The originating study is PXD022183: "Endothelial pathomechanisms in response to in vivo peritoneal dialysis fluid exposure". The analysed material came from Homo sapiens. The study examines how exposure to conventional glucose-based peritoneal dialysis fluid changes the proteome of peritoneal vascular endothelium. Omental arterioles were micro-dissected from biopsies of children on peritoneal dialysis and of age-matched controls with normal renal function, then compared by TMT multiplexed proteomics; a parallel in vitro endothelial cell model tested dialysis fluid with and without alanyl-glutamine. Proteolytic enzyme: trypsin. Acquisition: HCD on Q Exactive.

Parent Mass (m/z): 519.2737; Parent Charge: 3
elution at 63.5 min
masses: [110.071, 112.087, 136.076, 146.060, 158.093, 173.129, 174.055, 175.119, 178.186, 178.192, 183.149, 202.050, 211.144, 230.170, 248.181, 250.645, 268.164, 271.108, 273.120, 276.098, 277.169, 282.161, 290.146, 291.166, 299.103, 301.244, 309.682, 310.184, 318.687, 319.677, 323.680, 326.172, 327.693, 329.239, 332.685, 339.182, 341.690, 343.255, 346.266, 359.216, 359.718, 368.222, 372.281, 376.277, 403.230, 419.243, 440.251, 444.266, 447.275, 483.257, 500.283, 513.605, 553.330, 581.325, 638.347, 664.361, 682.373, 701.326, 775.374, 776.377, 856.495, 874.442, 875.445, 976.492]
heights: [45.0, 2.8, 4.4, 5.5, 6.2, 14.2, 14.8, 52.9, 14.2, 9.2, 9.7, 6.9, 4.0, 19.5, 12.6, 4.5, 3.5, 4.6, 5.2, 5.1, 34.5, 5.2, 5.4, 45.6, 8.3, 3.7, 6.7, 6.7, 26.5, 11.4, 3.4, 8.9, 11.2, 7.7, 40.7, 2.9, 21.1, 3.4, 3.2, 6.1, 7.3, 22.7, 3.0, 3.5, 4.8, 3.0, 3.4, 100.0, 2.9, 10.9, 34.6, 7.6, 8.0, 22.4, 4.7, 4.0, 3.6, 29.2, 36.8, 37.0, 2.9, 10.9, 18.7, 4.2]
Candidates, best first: {"[TMT6plex]-VDHTVGW[Dioxidation]PLDR": "90%"}
Chemical formula: C66[13C]4H107N18[15N]O21 | Monoisotopic mass: 1554.7993 Da | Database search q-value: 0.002 | Organism: Homo sapiens | Neutral mass: 1554.799 Da | Order taken from the database: G6-W7
Matched peaks:
  110.071 immonium H
  112.087 immonium R-NH3
  158.093 y1-NH3
  175.119 y1
  183.149 internal PL-CO
  211.144 internal PL
  230.170 tag ion
  250.645 y4++
  273.120 y2-NH3
  276.098 internal GW[Dioxidation]
  282.161 b3-H2O++
  290.146 y2
  291.166 b3++
  301.244 a1
  326.172 internal PLD
  329.239 b1
  332.685 b4-H2O++
  341.690 b4++
  403.230 y3
  444.266 b2
  483.257 y4-NH3
  500.283 y4
  553.330 a3
  581.325 b3
  664.361 b4-H2O
  682.373 b4
  701.326 y5-NH3
  775.374 y6
  776.377 y6 iso1
  874.442 y7